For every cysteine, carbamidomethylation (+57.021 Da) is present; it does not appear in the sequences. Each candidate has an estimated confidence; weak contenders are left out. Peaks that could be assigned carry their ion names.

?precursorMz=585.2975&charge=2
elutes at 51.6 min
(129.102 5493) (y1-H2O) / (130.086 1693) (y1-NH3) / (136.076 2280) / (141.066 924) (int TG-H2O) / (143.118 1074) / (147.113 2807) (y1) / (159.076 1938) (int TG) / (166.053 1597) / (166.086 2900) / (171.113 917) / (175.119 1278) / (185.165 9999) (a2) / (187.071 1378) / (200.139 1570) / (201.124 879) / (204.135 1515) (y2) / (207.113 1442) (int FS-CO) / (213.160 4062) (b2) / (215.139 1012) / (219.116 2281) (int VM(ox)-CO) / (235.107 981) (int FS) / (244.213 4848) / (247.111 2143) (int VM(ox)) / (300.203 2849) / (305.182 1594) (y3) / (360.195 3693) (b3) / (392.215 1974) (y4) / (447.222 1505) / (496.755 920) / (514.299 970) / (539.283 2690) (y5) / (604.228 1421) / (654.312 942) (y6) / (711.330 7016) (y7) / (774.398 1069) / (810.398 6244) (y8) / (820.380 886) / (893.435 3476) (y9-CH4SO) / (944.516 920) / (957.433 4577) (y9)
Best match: IVM(ox)VGDFSTGK [confident]
Molecular formula: C51H84N12O17S; Theoretical neutral mass: 1168.5798 Da; Intensity explained: 69%; Cleavages seen: 9 of 10; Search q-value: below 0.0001; From protein: Rab family GTPase (EHI_040310, A0A8U0WPB0); Protein positions: 8-18; Organism: Entamoeba histolytica; Precursor neutral mass: 1168.580 Da; Order not fixed by the main ion series: I1-V2

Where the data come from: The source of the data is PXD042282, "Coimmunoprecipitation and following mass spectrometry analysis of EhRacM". Origin (species): Entamoeba histolytica HM-1:IMSS. Recorded for this sample: strain: HM-1:IMSS; material: trophozoites; genotype: HA-EhRacM overexpression; treatment: DSP crosslinking; medium: BIS medium; extract: anti-HA co-immunoprecipitation eluate. For digestion, trypsin was used. Instrument used: Orbitrap Fusion Lumos.